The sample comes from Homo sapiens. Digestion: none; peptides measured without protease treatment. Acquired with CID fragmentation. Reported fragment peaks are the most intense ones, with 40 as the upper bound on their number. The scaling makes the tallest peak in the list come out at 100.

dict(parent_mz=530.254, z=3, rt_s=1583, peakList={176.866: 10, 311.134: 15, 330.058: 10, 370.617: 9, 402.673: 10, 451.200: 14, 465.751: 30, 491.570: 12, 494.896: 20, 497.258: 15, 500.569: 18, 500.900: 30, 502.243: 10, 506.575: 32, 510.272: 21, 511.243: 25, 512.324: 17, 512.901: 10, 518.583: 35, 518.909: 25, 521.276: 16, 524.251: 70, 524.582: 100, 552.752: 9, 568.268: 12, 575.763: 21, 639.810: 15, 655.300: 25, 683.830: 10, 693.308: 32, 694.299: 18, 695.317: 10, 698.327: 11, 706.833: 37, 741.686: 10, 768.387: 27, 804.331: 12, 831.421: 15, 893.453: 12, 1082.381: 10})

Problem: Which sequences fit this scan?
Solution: [Gln->pyro-Glu]-QAQKESLQNQHHSA
Est. probability: 0.99

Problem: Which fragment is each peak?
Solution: precursor-NH3+++ at 524.582, precursor-H2O+++ at 524.251, b12++ at 706.833, y6 at 693.308, b7 at 768.387, b6 at 655.300, y9++ at 511.243, y10++ at 575.763, b3 at 311.134, y11++ at 639.810, y4 at 451.200, y7-NH3 at 804.331, b5 at 568.268, b12-NH3++ at 698.327, y9-H2O++ at 502.243, y12-NH3++ at 695.317, y7-NH3++ at 402.673

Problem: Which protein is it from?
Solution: Amyloid beta A4 precursor protein-binding family B member 1-interacting protein (APBB1IP, Q7Z5R6), residues 84 to 97.

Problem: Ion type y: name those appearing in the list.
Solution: y4, y6, y9, y10 and y11.